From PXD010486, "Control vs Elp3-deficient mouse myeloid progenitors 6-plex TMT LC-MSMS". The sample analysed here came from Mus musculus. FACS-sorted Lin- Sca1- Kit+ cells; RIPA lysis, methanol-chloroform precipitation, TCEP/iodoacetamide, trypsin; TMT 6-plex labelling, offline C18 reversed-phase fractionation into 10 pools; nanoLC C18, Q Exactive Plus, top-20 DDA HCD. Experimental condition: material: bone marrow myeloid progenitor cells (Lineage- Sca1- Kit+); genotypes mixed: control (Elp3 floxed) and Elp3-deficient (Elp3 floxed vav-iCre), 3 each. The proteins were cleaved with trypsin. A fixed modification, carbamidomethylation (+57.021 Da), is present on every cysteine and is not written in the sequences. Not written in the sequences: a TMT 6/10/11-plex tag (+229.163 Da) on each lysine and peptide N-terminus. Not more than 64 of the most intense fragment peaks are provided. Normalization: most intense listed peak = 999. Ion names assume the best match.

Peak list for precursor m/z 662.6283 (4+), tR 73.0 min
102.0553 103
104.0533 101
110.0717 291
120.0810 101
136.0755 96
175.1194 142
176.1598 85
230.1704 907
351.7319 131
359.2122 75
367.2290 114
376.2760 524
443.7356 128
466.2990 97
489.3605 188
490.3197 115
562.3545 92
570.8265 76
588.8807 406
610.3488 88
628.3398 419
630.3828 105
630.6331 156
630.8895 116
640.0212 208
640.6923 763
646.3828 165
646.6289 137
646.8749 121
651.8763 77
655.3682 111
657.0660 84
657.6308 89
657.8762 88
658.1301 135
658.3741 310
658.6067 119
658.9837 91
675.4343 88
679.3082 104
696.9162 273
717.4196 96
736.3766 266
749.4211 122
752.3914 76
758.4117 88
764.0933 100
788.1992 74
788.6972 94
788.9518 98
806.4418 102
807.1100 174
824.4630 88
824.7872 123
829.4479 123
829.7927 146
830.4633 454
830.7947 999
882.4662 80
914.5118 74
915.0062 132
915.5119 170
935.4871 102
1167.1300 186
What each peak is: y1 +K 376.2760, y2 +I 489.3605, y3 +W 675.4343, y6^2 +GSK 588.8807, y8^2 +TD 696.9162, b1 +E 359.2122, b5^2 570.8265, b6^2 +D 628.3398, b8^2 +TD 736.3766, precursor-H2O^4 658.1301, precursor-NH3^4 658.3741, imm(E) 102.0553, imm(F) 120.0810, imm(Y) 136.0755, tag ion 230.1704
Shortlist:
1. EFNKYDTDGSKWIK (near certain)
Calculated mass: 2646.4829 Da | Explained intensity: 34% | Bond coverage: 7 of 13 | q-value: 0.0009 | Protein: Actin-related protein 3 (Actr3, Q99JY9) | Observed mass: 2646.484 Da